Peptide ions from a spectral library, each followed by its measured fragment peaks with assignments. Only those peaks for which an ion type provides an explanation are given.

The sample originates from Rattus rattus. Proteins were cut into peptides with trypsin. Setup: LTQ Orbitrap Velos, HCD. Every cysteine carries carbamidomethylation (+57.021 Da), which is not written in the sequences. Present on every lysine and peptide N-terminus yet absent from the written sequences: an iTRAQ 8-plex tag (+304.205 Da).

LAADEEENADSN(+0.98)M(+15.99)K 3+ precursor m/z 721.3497
102.055 [382] immonium E, 158.092 [73] internal NA-CO, 186.087 [96] internal NA, 187.071 [109] internal AD, 203.066 [51] internal DS,
226.082 [136] internal EN-H2O, 241.082 [189] internal EE-H2O, 244.093 [65] internal EN, 245.077 [166] internal DE, 258.108 [71] internal AAD,
259.093 [150] internal EE, 267.680 [106] y2-CH4SO^2+, 299.679 [106] y2^2+, 305.210 [252] tag ion, 316.113 [59] internal ADE,
356.109 [78] internal DEE-H2O, 374.120 [84] internal DEE, 390.299 [113] a1, 418.294 [1000] b1, 451.315 [686] y1,
461.336 [54] a2, 489.331 [770] b2, 534.352 [369] y2-CH4SO, 560.368 [566] b3, 598.350 [328] y2,
649.380 [126] y3-CH4SO, 675.395 [849] b4, 713.378 [134] y3, 736.411 [270] y4-CH4SO, 776.443 [107] a5,
800.409 [253] y4, 804.438 [678] b5, 851.438 [223] y5-CH4SO, 897.424 [75] y5-H2O, 905.485 [94] a6,
915.438 [250] y5, 922.477 [79] y6-CH4SO, 933.481 [622] b6, 986.474 [52] y6, 1062.523 [294] b7,
1176.567 [88] b8
Match confidence: very high

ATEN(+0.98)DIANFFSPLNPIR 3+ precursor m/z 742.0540
102.055 [66] immonium E, 175.119 [236] y1, 183.149 [141] internal PL-CO, 186.087 [111] internal AN, 211.144 [99] internal PL,
235.109 [58] internal FS, 305.210 [118] tag ion, 325.187 [115] internal PLN, 355.223 [85] y6^2+, 368.229 [120] y3-NH3,
376.247 [361] b1, 385.256 [255] y3, 477.295 [85] b2, 482.273 [94] y4-NH3, 499.298 [189] y4,
588.324 [49] b3-H2O, 606.336 [238] b3, 612.384 [102] y5, 709.435 [599] y6, 721.363 [165] b4,
778.459 [55] y7-H2O, 796.467 [714] y7, 818.379 [97] b5-H2O, 836.391 [1000] b5, 925.523 [66] y8-H2O,
943.535 [531] y8, 949.475 [252] b6, 1020.511 [208] b7, 1090.605 [103] y9, 1134.554 [194] b8
Match confidence: very high

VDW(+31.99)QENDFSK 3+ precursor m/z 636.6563
101.071 [109] immonium Q, 102.055 [102] immonium E, 305.210 [280] tag ion, 376.283 [217] a1, 404.278 [1000] b1,
451.315 [518] y1, 519.305 [781] b2, 520.300 [108] b2 iso1, 538.347 [716] y2, 685.415 [188] y3,
709.380 [122] a3, 737.375 [258] b3, 800.440 [55] y4, 837.437 [71] a4, 865.433 [172] b4,
994.474 [65] b5
Match confidence: high